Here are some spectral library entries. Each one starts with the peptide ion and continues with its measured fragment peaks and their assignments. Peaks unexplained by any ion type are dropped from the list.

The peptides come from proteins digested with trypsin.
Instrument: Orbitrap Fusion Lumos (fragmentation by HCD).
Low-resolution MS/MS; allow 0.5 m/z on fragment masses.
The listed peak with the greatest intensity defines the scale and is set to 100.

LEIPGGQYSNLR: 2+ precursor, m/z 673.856
175.09 4 <y1>
215.16 13 <a2>
243.17 46 <b2>
356.22 3 <b3>
402.42 3 <y3>
472.34 2 <y4-NH3>
489.28 6 <y4>
496.43 97 <y9(2+)>
552.98 10 <y10(2+)>
652.37 9 <y5>
653.31 2 <y5 M+1>
664.87 2 <precursor-H2O(2+)>
780.42 2 <y6>
837.49 8 <y7>
838.47 4 <y7 M+1>
894.49 26 <y8>
895.59 11 <y8 M+1>
974.52 4 <y9-NH3>
991.57 100 <y9>
992.58 45 <y9 M+1>
1104.60 6 <y10>
1105.65 2 <y10 M+1>
Chance of being right: 99%

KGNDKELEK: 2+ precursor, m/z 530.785
258.17 10 <y2-H2O>
276.20 11 <y2>
389.25 9 <y3>
398.19 3 <b4-NH3>
415.21 14 <b4>
416.31 4 <b4 M+1>
466.92 24 <y8(2+)>
500.29 7 <y4-H2O>
518.41 6 <y4>
522.15 100 <precursor-H2O(2+)>
543.28 7 <b5>
646.46 16 <y5>
654.36 9 <b6-H2O>
672.44 10 <b6>
673.30 4 <b6 M+1>
761.39 4 <y6>
768.42 6 <b7-NH3>
785.49 17 <b7>
786.47 11 <b7 M+1>
875.52 10 <y7>
876.49 6 <y7 M+1>
896.42 6 <b8-H2O>
897.43 7 <b8-NH3>
898.49 3 <b8-NH3 M+1>
914.54 36 <b8>
932.57 64 <y8>
933.55 31 <y8 M+1>
Chance of being right: 99%

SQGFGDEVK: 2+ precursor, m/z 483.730
198.14 4 <b2-H2O>
199.12 7 <b2-NH3>
216.14 28 <b2>
246.24 15 <y2>
256.13 4 <b3-NH3>
273.15 8 <b3>
357.25 9 <y3-H2O>
375.25 10 <y3>
431.38 14 <y8-H2O(2+)>
490.28 5 <y4>
547.32 23 <y5>
548.30 7 <y5 M+1>
694.42 13 <y6>
695.41 6 <y6 M+1>
751.41 100 <y7>
752.40 50 <y7 M+1>
862.47 18 <y8-NH3>
863.47 10 <y8-NH3 M+1>
Chance of being right: 99%

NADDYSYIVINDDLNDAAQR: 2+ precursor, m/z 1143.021
186.08 8 <b2>
303.23 6 <y2>
374.22 7 <y3>
399.14 5 <b4-NH3>
416.18 17 <b4>
445.30 32 <y4>
446.28 5 <y4 M+1>
551.22 6 <a5>
560.32 7 <y5>
562.29 5 <b5-NH3>
579.26 10 <b5>
648.29 15 <b6-H2O>
666.30 8 <b6>
674.36 9 <y6>
787.46 23 <y7>
788.46 8 <y7 M+1>
811.39 11 <b7-H2O>
829.40 10 <b7>
830.40 4 <b7 M+1>
902.47 23 <y8>
903.52 8 <y8 M+1>
924.46 5 <b8-H2O>
925.40 9 <b8-NH3>
942.43 9 <b8>
943.36 5 <b8 M+1>
1017.52 18 <y9>
1018.56 8 <y9 M+1>
1114.48 8 <y10-NH3>
1115.56 4 <y10-NH3 M+1>
1131.59 74 <y10>
1132.56 34 <y10 M+1>
1227.62 6 <y11-NH3>
1244.66 84 <y11>
1245.65 53 <y11 M+1>
1326.64 7 <y12-NH3>
1327.71 5 <y12-NH3 M+1>
1343.71 100 <y12>
1344.71 66 <y12 M+1>
1456.79 48 <y13>
1457.81 35 <y13 M+1>
1619.83 23 <y14>
1620.83 19 <y14 M+1>
1706.91 25 <y15>
1707.89 25 <y15 M+1>
Chance of being right: 99%

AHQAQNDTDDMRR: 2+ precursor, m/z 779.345
175.10 17 <y1>
209.19 26 <b2>
337.24 18 <b3>
462.20 37 <y3>
559.33 18 <y4-H2O>
577.35 28 <y4>
692.43 17 <y5>
770.75 100 <precursor-H2O(2+)>
793.47 16 <y6>
981.52 17 <b9>
1096.45 24 <b10>
1204.54 15 <y10-NH3>
Chance of being right: 99%